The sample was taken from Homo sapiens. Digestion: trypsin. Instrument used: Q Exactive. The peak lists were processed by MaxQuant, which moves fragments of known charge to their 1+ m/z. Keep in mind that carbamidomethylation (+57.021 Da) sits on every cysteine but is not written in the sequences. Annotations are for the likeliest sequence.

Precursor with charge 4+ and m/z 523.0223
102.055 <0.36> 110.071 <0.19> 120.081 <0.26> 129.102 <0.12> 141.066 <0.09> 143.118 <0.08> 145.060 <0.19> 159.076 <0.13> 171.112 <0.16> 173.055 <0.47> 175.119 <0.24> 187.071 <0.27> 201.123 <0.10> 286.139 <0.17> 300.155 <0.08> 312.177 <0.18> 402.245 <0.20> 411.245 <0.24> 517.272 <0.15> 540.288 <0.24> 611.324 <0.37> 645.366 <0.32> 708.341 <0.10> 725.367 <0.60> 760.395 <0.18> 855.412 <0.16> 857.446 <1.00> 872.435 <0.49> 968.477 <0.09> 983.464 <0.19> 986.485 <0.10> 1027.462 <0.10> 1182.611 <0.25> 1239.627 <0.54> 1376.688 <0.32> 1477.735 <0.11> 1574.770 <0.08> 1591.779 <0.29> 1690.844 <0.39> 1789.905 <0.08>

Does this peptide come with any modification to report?
No, there is none to report.

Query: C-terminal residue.
It is arginine (R).

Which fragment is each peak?
175.119 → y1
402.245 → y3
517.272 → y4
645.366 → y5
760.395 → y6
857.446 → y7
986.485 → y8
1182.611 → y10
1239.627 → y11
1376.688 → y12
1477.735 → y13
1591.779 → y14
1690.844 → y15
1789.905 → y16
171.112 → b2
300.155 → b3
968.477 → y8-H2O
143.118 → a2
159.076 → int(GE-CO)
187.071 → int(GE)
286.139 → int(GEV)
102.055 → imm. E
110.071 → imm. H

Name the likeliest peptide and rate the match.
LGEVVNTHGPVEPDKDNIR
Probability: 99%

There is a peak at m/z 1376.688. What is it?
m/z 1376.688 represents y12, namely the last 12 residues (HGPVEPDKDNIR), charge 1+.

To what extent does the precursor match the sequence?
Using the theoretical m/z of 523.0223, one obtains an error of +0.1 ppm.

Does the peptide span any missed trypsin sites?
1: after K15.

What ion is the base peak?
The ion y7 gives the peak at m/z 857.446; it corresponds to the last 7 residues (PDKDNIR), charge 1+.